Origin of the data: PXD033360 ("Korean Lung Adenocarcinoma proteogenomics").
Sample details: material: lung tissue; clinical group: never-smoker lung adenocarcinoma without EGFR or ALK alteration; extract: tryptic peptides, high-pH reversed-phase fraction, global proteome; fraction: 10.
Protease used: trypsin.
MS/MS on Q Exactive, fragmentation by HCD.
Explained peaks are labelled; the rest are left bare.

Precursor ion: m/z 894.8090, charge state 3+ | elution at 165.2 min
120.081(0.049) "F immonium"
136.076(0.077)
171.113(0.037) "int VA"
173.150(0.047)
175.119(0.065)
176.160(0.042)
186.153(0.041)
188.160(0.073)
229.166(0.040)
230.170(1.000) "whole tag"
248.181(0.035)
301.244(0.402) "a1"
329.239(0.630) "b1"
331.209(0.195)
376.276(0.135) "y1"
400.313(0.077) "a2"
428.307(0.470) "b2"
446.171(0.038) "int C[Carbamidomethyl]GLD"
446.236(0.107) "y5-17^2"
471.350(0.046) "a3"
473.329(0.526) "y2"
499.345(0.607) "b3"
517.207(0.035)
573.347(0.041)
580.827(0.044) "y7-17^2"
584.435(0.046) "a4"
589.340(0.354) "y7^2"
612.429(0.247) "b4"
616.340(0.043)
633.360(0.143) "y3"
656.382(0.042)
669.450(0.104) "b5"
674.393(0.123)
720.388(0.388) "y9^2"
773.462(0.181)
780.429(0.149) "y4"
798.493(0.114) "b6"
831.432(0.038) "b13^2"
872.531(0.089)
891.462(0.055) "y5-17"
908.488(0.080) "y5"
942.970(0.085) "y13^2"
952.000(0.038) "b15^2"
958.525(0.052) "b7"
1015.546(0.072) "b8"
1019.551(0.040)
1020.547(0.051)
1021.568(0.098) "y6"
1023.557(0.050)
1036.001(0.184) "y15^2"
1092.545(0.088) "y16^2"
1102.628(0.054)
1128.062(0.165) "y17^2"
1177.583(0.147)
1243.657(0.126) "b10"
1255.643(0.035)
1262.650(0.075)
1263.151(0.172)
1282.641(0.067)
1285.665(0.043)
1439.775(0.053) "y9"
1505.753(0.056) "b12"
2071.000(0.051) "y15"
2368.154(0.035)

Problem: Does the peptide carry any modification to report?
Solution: Modified: yes (a TMT 6/10/11-plex tag on the N-terminus, carbamidomethylation on C7, carbamidomethylation on C17 and a TMT 6/10/11-plex tag on K19).

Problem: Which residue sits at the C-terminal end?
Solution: Residue: lysine (K).

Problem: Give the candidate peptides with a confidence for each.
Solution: [TMT6plex]-VVAIGEC[Carbamidomethyl]GLDFDRLQFC[Carbamidomethyl]PK[TMT6plex]
Posterior probability: 99%